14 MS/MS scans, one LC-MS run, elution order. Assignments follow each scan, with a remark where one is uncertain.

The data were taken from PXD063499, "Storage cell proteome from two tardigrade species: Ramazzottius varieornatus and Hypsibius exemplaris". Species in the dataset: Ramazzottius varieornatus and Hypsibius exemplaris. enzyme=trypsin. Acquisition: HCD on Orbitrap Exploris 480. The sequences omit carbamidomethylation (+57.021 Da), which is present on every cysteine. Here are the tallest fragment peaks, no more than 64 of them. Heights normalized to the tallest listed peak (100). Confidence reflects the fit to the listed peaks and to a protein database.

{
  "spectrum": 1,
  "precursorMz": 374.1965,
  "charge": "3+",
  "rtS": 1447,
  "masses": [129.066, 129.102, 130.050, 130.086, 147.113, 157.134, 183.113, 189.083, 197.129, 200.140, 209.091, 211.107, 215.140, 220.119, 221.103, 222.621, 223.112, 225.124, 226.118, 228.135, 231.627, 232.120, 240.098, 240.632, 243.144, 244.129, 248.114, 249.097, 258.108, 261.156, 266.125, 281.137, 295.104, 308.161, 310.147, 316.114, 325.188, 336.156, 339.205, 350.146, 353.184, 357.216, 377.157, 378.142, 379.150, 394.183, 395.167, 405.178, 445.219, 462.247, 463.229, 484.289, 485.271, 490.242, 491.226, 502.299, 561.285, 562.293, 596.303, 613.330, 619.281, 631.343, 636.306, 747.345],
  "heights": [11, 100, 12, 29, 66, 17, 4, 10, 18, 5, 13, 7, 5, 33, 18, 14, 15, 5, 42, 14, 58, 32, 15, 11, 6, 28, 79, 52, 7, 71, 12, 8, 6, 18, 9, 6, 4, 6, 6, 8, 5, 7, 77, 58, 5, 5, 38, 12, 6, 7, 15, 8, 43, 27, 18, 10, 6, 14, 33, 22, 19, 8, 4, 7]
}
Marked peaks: 147.113 [y1 +K]; 261.156 [y2 +N]; 502.299 [y4 +QL]; 613.330 [y5 +E(-18.01)]; 266.125 [b2 +QH]; 395.167 [b3 +E]; 619.281 [b5 +IE(-18.01)]; 310.147 [b5^2]; 747.345 [b6 +Q]; 129.102 [y1-18]; 130.086 [y1-17]; 243.144 [y2-18]; 244.129 [y2-17]; 357.216 [y3-17]; 484.289 [y4-18]; 485.271 [y4-17]; 596.303 [y5-17]; 248.114 [b2-18]; 249.097 [b2-17]; 377.157 [b3-18]; 378.142 [b3-17]; 189.083 [b3-18^2]; 490.242 [b4-18]; 491.226 [b4-17]; 197.129 [internal IE(-18.01)-28]; 200.140 [internal LN-28]; 225.124 [internal IE(-18.01)]; 228.135 [internal LN]; 240.098 [internal E(-18.01)Q]; 353.184 [internal IE(-18.01)Q]
First choice: QHEIE(-18.01)QLNK
Estimated confidence: fairly confident
Next best: none found
Theoretical neutral mass: 1119.5673 Da
Mass error: +0.4 ppm
Neutral mass: 1119.568 Da

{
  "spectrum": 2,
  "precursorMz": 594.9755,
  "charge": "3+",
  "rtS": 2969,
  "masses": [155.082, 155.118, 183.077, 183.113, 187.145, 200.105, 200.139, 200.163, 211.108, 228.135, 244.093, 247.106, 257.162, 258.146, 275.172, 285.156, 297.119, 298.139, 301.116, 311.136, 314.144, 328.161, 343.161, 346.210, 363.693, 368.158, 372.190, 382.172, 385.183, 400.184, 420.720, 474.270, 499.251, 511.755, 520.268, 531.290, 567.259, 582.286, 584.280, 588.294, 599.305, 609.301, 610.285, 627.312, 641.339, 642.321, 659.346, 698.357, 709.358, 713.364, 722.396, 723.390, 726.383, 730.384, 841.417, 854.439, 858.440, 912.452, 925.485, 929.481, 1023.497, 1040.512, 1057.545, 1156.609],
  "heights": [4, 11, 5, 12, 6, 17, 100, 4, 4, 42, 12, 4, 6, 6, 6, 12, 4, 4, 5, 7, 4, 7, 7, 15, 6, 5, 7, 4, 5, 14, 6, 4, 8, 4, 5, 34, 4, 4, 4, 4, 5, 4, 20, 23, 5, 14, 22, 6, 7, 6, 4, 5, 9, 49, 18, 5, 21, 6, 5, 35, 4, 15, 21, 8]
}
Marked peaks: 275.172 [y2 +QK]; 346.210 [y3 +A]; 474.270 [y4 +Q]; 531.290 [y5 +G]; 659.346 [y6 +Q]; 730.384 [y7 +A]; 858.440 [y8 +Q]; 929.481 [y9 +A]; 1057.545 [y10 +Q]; 1156.609 [y11 +V]; 228.135 [b2 +NI]; 285.156 [b3 +G]; 499.251 [b5 +VN(+0.98)]; 627.312 [b7 +GA]; 726.383 [b8 +V]; 854.439 [b9 +Q]; 925.485 [b10 +A]; 258.146 [y2-17]; 642.321 [y6-17]; 713.364 [y7-17]; 841.417 [y8-17]; 912.452 [y9-17]; 1040.512 [y10-17]; 211.108 [b2-17]; 609.301 [b7-18]; 610.285 [b7-17]; 709.358 [b8-17]; 200.139 [a2]; 257.162 [a3]; 200.105 [internal QA]; 244.093 [internal N(+0.98)GA]; 314.144 [internal QGQ]; 328.161 [internal QAQ]; 343.161 [internal VN(+0.98)GA]; 385.183 [internal QAQG]
First choice: NIGVN(+0.98)GAVQAQAQGQAQK
Estimated confidence: fairly confident
Next best: none found
Theoretical neutral mass: 1781.9020 Da
Mass error: +1.5 ppm
Neutral mass: 1781.905 Da

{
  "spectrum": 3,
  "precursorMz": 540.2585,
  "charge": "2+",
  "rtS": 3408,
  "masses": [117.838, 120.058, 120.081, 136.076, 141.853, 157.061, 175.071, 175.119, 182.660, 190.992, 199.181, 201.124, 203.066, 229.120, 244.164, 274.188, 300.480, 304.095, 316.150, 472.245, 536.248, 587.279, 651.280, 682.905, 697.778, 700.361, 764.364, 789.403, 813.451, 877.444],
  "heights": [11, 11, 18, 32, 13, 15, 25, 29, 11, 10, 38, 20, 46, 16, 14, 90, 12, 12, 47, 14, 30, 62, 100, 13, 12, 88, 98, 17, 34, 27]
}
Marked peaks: 175.119 [y1 +R]; 274.188 [y2 +V]; 536.248 [y4 +M(+15.99)D]; 651.280 [y5 +D]; 764.364 [y6 +L]; 877.444 [y7 +I]; 203.066 [b2 +SD]; 316.150 [b3 +I]; 587.279 [y5-64]; 700.361 [y6-64]; 813.451 [y7-64]; 175.071 [a2]; 201.124 [internal DI-28]; 229.120 [internal DI]
First choice: SDILDM(+15.99)DVR
Estimated confidence: fairly confident
Next best: none found
Theoretical neutral mass: 1078.4965 Da
Mass error: +5.5 ppm
Neutral mass: 1078.502 Da
Peptide ends: one end was not made by the enzyme

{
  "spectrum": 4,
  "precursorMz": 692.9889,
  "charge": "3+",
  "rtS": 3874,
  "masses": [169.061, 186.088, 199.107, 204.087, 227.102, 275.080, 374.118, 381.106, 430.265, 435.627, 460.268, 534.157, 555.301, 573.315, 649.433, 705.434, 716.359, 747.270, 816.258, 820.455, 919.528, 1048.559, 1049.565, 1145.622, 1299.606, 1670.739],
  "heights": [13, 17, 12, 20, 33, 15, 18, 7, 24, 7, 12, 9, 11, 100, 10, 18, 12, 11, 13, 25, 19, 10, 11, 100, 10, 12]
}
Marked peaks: 430.265 [y4]; 705.434 [y6 +FK]; 820.455 [y7 +N(+0.98)]; 919.528 [y8 +V]; 460.268 [y8^2]; 1048.559 [y9 +E]; 1145.622 [y10 +P]; 573.315 [y10^2]; 186.088 [b2 +AN]; 169.061 [b2-17]; 816.258 [b7-17]; 199.107 [internal PE-28]; 227.102 [internal PE]; 275.080 [internal NC]; 374.118 [internal DEE]; 716.359 [internal PEVN(+0.98)FK]; 1049.565 [y9 isotope]
First choice: ANNCDEEVPEVN(+0.98)FKPSVK
Estimated confidence: fairly confident
Next best: none found
Theoretical neutral mass: 2075.9470 Da
Mass error: -1.0 ppm
Neutral mass: 2075.945 Da

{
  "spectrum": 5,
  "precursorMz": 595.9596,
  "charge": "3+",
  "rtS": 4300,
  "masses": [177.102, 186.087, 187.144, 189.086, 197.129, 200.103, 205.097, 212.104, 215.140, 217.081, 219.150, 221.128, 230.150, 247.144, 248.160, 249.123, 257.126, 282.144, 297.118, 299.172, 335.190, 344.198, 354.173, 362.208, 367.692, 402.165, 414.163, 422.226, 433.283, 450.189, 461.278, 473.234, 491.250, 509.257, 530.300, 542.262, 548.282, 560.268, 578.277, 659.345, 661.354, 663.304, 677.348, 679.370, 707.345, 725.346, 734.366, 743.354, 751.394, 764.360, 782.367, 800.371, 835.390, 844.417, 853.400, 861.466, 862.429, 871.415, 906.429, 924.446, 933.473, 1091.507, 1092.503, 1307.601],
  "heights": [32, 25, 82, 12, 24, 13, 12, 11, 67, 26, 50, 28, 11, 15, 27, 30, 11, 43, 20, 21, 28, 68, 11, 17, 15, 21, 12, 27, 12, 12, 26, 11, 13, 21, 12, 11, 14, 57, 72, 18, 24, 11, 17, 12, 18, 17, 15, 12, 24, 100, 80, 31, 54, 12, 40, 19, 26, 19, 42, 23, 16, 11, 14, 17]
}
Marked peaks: none
First choice: unidentified
Neutral mass: 1784.857 Da

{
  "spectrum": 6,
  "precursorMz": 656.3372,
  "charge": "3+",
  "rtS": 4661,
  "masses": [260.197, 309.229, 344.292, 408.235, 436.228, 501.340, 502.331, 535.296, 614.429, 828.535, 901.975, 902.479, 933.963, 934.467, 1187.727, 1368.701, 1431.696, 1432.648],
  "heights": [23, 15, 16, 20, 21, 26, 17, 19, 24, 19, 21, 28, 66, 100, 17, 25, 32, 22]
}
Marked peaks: 260.197 [y2 +IK]; 501.340 [y4 +QI]; 614.429 [y5 +I]; 828.535 [y7 +DV]; 1431.696 [y12]; 933.963 [y16^2]; 535.296 [b5]; 436.228 [internal GLQH]; 934.467 [y16^2 isotope]
First choice: VGLQHPM(+15.99)DDEDVIQIIK isolated at M+1
Estimated confidence: fairly confident
Next best: VGLQHP(+15.99)MDDEDVIQIIK isolated at M+1 - doubtful
Theoretical neutral mass: 1964.9877 Da
Neutral mass: 1965.990 Da (M+1 peak)

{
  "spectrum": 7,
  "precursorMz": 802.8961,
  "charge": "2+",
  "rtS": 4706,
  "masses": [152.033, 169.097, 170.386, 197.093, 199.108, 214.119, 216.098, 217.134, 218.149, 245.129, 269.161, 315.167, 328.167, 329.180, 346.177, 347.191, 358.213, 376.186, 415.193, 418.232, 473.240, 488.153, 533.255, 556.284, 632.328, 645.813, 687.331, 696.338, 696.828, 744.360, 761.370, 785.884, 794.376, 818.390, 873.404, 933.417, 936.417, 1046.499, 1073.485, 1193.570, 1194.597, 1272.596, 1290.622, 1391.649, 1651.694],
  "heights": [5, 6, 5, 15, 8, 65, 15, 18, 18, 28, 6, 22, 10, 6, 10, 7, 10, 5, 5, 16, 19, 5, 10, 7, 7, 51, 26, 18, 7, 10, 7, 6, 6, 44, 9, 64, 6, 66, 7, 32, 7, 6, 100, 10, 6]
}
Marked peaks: 218.149 [y2 +AK]; 347.191 [y3 +E]; 418.232 [y4 +A]; 533.255 [y5 +D]; 632.328 [y6 +V]; 761.370 [y7 +E]; 818.390 [y8 +G]; 933.417 [y9 +D]; 1046.499 [y10 +L]; 1193.570 [y11 +F]; 1290.622 [y12 +P]; 645.813 [y12^2]; 696.338 [y13^2 +T]; 214.119 [b2 +VN]; 315.167 [b3 +T]; 329.180 [y3-18]; 1272.596 [y12-18]; 687.331 [y13-18^2]; 744.360 [y14-18^2]; 197.093 [b2-17]; 794.376 [p-17^2]; 199.108 [internal TP]; 216.098 [internal NT]; 217.134 [internal PF-28]; 245.129 [internal PF]; 328.167 [internal TPF-18]; 346.177 [internal TPF]; 358.213 [internal PFL]; 376.186 [internal FLD]; 473.240 [internal PFLD]
First choice: VNTPFLDGEVDAEAK
Estimated confidence: confident
Next best: none found
Theoretical neutral mass: 1603.7730 Da
Mass error: +2.9 ppm
Neutral mass: 1603.778 Da
Peptide ends: one end was not made by the enzyme

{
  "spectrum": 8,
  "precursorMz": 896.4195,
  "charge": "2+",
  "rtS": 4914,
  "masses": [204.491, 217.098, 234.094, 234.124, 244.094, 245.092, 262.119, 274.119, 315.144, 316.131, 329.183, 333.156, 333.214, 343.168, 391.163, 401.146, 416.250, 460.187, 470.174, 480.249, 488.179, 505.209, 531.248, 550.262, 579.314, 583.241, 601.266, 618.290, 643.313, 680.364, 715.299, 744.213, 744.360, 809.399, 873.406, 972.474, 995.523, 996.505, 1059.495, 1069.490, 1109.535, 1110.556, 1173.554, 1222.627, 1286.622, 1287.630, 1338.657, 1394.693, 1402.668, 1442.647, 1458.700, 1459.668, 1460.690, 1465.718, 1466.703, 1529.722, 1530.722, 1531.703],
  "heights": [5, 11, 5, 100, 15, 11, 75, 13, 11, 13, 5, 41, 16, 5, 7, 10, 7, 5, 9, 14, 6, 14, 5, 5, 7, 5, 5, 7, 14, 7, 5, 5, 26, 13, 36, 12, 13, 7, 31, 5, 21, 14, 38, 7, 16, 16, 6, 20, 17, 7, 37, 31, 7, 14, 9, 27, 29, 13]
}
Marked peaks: 333.214 [y3 +SVK]; 480.249 [y4 +M(+15.99)]; 643.313 [y5 +Y]; 744.360 [y6 +T]; 873.406 [y7 +E]; 972.474 [y8 +V]; 1059.495 [y9 +S]; 1173.554 [y10 +N]; 1286.622 [y11 +L]; 1458.700 [y13 +GD]; 1529.722 [y14 +A]; 262.119 [b2 +NF]; 333.156 [b3 +A]; 505.209 [b5 +GD]; 618.290 [b6 +L]; 416.250 [y4-64]; 579.314 [y5-64]; 680.364 [y6-64]; 1222.627 [y11-64]; 1465.718 [y14-64]; 245.092 [b2-17]; 315.144 [b3-18]; 316.131 [b3-17]; 488.179 [b5-17]; 601.266 [b6-17]; 715.299 [b7-17]; 234.124 [a2]; 244.094 [internal AGD]; 391.163 [internal FAGD]; 1287.630 [y11 isotope]; 1530.722 [y14 isotope]
First choice: NFAGDLNSVETYM(+15.99)SVK isolated at M+1
Estimated confidence: confident
Next best: none found
Theoretical neutral mass: 1789.8193 Da
Neutral mass: 1790.824 Da (M+1 peak)

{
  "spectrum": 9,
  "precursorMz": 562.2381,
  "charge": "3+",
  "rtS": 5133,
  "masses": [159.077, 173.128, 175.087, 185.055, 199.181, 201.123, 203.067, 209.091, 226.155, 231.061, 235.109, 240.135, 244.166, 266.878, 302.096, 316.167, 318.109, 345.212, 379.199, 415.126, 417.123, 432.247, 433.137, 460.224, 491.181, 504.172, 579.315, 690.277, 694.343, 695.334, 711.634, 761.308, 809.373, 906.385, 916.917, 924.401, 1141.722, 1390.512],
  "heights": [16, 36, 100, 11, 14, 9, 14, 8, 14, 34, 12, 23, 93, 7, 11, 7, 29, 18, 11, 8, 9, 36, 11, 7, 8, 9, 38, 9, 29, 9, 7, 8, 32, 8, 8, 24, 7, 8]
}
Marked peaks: 244.166 [y2 +PK]; 345.212 [y3 +T]; 432.247 [y4 +S]; 579.315 [y5 +F]; 694.343 [y6 +D]; 809.373 [y7 +D]; 924.401 [y8 +D]; 460.224 [b4]; 690.277 [b6 +DD]; 761.308 [b7 +A]; 226.155 [y2-18]; 906.385 [y8-18]; 240.135 [b3-18]; 173.128 [internal SI-28]; 201.123 [internal SI]; 203.067 [internal DD-28]; 231.061 [internal DD]; 235.109 [internal FS]; 302.096 [internal DDA]; 316.167 [internal IW(+15.99)]; 318.109 [internal W(+15.99)D]; 433.137 [internal W(+15.99)DD]; 504.172 [internal W(+15.99)DDA]
First choice: GSIW(+15.99)DDADDDFSTPK
Estimated confidence: leaning
Next best: none found
Neutral mass: 1683.692 Da

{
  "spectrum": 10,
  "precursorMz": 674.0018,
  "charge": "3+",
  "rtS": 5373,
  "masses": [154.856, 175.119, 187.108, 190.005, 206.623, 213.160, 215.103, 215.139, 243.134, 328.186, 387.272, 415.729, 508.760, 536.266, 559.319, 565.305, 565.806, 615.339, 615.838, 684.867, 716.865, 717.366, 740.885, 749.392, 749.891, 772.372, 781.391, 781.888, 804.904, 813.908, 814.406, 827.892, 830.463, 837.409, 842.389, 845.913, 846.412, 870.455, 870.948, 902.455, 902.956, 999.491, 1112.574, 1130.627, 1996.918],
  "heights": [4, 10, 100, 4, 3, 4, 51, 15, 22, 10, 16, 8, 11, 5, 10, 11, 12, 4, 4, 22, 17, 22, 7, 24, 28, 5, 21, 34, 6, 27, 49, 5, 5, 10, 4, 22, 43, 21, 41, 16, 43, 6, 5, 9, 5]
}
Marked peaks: 175.119 [y1 +R]; 387.272 [y3 +VL]; 559.319 [y5 +GD]; 830.463 [y7 +RD]; 415.729 [y7^2]; 508.760 [y9^2 +AD]; 565.305 [y10^2 +L]; 716.865 [y13^2 +GM(+15.99)V]; 781.391 [y14^2 +E]; 845.913 [y15^2 +E]; 902.455 [y16^2 +L]; 215.103 [b2 +DV]; 328.186 [b3 +L]; 999.491 [y9-17]; 1112.574 [y10-17]; 684.867 [y13-64^2]; 749.392 [y14-64^2]; 772.372 [y14-18^2]; 813.908 [y15-64^2]; 837.409 [y15-17^2]; 870.455 [y16-64^2]; 187.108 [a2]; 213.160 [internal VL]; 215.139 [internal LE-28]; 243.134 [internal LE]; 565.806 [y10^2 isotope]; 717.366 [y13^2 isotope]; 749.891 [y14-64^2 isotope]; 781.888 [y14^2 isotope]; 814.406 [y15-64^2 isotope]; 846.412 [y15^2 isotope]; 902.956 [y16^2 isotope]
First choice: DVLEEGM(+15.99)VLADRDGDVLR isolated at M+2
Estimated confidence: confident
Next best: none found
Theoretical neutral mass: 2016.9786 Da
Neutral mass: 2018.984 Da (M+2 peak)

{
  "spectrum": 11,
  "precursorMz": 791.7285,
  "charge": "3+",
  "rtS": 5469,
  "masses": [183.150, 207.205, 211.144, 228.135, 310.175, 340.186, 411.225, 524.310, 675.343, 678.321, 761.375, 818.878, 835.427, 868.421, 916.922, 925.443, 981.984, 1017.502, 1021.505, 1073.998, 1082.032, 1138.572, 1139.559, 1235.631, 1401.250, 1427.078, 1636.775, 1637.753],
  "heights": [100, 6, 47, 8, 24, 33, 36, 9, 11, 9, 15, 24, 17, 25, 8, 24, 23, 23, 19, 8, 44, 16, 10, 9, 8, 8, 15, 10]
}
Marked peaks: 310.175 [y2 +YK]; 835.427 [y7]; 1138.572 [y9 +FR]; 1235.631 [y10 +P]; 675.343 [y11^2 +N]; 761.375 [y13^2 +GD]; 1636.775 [y14 +D]; 818.878 [y14^2]; 868.421 [y15^2 +V]; 925.443 [y16^2 +N]; 981.984 [y17^2 +L]; 1017.502 [y18^2 +A]; 1082.032 [y19^2 +E]; 211.144 [b2 +PI]; 340.186 [b3 +E]; 411.225 [b4 +A]; 524.310 [b5 +L]; 916.922 [y16-17^2]; 183.150 [a2]; 228.135 [internal LN]
First choice: PIEALNVDGDNPFRPEGELYK
Estimated confidence: confident
Next best: none found
Theoretical neutral mass: 2372.1648 Da
Mass error: -0.5 ppm
Neutral mass: 2372.164 Da

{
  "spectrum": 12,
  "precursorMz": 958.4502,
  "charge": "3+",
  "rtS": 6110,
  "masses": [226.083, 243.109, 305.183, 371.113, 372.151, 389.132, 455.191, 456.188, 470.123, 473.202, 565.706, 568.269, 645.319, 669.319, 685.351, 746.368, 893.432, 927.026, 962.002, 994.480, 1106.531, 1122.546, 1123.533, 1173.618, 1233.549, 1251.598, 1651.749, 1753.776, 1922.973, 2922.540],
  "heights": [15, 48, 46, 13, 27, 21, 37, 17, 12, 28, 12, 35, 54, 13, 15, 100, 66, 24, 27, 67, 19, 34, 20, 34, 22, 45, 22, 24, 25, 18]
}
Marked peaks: 305.183 [y3 +TGK]; 645.319 [y7]; 746.368 [y8 +T]; 893.432 [y9 +F]; 994.480 [y10 +T]; 1122.546 [y11 +Q]; 1251.598 [y12 +E]; 1651.749 [y16]; 243.109 [b2 +NQ]; 372.151 [b3 +E]; 473.202 [b4 +T]; 685.351 [b6 +IV]; 226.083 [b2-17]; 455.191 [b4-18]; 568.269 [b5-18]; 389.132 [internal TGDD]
First choice: NQETIVTYTATGDDLEQTFTSN(-17.03)GVTGK
Estimated confidence: doubtful
Next best: none found
Neutral mass: 2872.329 Da

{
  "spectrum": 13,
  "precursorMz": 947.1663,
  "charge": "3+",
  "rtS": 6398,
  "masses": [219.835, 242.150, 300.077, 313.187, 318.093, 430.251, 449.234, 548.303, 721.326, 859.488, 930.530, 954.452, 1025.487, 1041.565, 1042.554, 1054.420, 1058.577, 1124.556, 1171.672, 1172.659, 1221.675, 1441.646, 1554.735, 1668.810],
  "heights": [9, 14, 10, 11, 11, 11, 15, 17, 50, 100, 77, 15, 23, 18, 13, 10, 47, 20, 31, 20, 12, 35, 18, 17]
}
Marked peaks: 449.234 [y5]; 548.303 [y6 +V]; 859.488 [y9 +PTI]; 430.251 [y9^2]; 930.530 [y10 +A]; 1058.577 [y11 +Q]; 1171.672 [y12 +L]; 954.452 [b9]; 1025.487 [b10 +A]; 1124.556 [b11 +V]; 1441.646 [b14 +DSD]; 721.326 [b14^2]; 1554.735 [b15 +L]; 1041.565 [y11-17]; 242.150 [internal LQ]; 313.187 [internal LQA]; 318.093 [internal DSD]
First choice: LDDGTHTTIAVDSDLLLQAPTIVGSGTK isolated at M+1
Estimated confidence: fairly confident
Next best: none found
Theoretical neutral mass: 2837.4658 Da
Neutral mass: 2838.477 Da (M+1 peak)

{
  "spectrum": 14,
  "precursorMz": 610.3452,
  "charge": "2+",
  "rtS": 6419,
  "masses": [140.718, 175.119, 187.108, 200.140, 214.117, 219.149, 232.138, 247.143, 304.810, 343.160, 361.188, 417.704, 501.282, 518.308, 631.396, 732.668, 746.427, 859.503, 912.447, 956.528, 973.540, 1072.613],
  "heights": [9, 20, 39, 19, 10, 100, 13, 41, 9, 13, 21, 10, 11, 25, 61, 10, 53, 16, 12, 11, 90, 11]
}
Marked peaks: 175.119 [y1 +R]; 518.308 [y4 +PFV]; 631.396 [y5 +L]; 746.427 [y6 +D]; 859.503 [y7 +I]; 973.540 [y8 +N]; 1072.613 [y9 +V]; 247.143 [b2 +FV]; 361.188 [b3 +N]; 501.282 [y4-17]; 956.528 [y8-17]; 219.149 [a2]; 214.117 [internal VN]; 343.160 [internal NID]
First choice: FVNIDLPFVR
Estimated confidence: confident
Next best: none found
Theoretical neutral mass: 1218.6761 Da
Mass error: -0.2 ppm
Neutral mass: 1218.676 Da